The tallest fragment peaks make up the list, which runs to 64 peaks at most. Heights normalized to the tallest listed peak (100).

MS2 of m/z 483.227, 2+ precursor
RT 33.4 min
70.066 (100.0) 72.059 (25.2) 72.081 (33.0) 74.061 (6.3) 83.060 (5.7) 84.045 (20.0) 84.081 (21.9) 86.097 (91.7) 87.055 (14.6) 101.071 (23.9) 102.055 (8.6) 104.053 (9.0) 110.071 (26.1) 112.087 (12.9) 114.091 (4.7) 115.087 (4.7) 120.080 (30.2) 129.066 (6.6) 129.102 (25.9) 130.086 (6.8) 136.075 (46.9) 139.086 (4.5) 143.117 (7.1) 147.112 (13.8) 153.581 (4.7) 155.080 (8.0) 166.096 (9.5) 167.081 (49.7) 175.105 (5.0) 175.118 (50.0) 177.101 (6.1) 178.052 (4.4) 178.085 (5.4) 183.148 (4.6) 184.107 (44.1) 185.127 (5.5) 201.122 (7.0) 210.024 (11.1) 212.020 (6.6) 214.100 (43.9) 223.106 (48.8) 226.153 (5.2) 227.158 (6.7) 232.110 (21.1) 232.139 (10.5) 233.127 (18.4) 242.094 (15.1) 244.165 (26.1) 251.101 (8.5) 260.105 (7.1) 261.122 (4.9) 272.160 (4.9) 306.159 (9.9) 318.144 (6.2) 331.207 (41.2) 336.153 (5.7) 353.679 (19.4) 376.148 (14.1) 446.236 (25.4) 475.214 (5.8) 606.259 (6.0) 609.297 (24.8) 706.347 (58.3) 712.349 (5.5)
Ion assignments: y1 +R (175.12), y2 +G (232.14), y3 +V (331.21), y4 +D (446.24), y5 +Y (609.30), y6 +P (706.35), y6^2 (353.68), b2 +QM (260.11), b2-H2O (242.09), a1 (101.07), a2 (232.11), int PYD (376.15), int PYDV (475.21), immonium P (70.07), immonium V (72.08), immonium Q-NH3 (84.05), immonium M (104.05), immonium R-NH3 (112.09), immonium Y (136.08)
Proposed peptide: QMPYDVGR
Estimated probability: 0.99
Other contenders: nothing close
PTMs: none
Matched intensity: 44%
Backbone bonds with an ion: 6 of 7
From protein: CTP synthase (pyrG, A0A0K2GFH0)
Location: 158-165
Species: Nitrospira moscoviensis
Neutral mass: 964.439 Da

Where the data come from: Taxon: Nitrospira moscoviensis. The proteins were cleaved with trypsin. Instrument of acquisition: Q Exactive.